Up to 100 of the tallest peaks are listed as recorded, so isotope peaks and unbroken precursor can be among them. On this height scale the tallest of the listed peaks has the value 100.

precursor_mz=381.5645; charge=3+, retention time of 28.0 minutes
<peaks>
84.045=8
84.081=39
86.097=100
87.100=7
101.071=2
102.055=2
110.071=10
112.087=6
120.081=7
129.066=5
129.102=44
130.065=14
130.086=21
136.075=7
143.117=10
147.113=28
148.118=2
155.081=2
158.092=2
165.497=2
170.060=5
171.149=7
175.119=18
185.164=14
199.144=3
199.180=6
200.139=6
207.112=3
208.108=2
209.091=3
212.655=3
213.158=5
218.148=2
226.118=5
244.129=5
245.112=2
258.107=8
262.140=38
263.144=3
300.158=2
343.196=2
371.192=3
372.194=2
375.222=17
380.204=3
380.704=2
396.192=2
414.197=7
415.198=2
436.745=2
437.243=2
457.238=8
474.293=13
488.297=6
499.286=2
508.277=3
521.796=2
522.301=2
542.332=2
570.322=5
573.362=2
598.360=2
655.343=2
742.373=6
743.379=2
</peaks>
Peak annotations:
y1	147.113
y2	262.140
y3	375.222
y4	474.293
y5	573.362
b2	200.139
b5	457.238
b6	570.322
y1-H2O	129.102
y1-NH3	130.086
y2-H2O	244.129
y2-NH3	245.112
a6	542.332
int(AG-CO)	101.071
int(AG)	129.066
int(VV-CO)	171.149
int(IV-CO)	185.164
int(VV)	199.144
int(IV)	213.158
int(AGE)	258.107
int(AGEI)	371.192
immonium E-H2O	84.045
immonium K-NH3	84.081
immonium L/I	86.097
immonium E	102.055
immonium L/I iso1	87.100
y1 iso1	148.118
y2 iso1	263.144
Assignment: AKAGEIVVIDK
Confidence: 99%
Modified residues: none
Formula: C51H91N13O16
Calculated monoisotopic mass: 1141.6707 Da
Mass error: +0.9 ppm
Bond coverage: 7 of 10
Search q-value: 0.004
Neutral mass: 1141.672 Da
Order taken from the database: A1-K2, A3-E5

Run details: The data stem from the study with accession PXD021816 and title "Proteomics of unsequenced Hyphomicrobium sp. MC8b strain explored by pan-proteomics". Material from Hyphomicrobium sp. MC8b was analysed. Experimental condition: strain: MC8b; material: cells; medium: mineral minimal medium; time: exponential phase; genome: PRJEB40967. The digest was prepared with trypsin. Spectra were acquired on Q Exactive HF.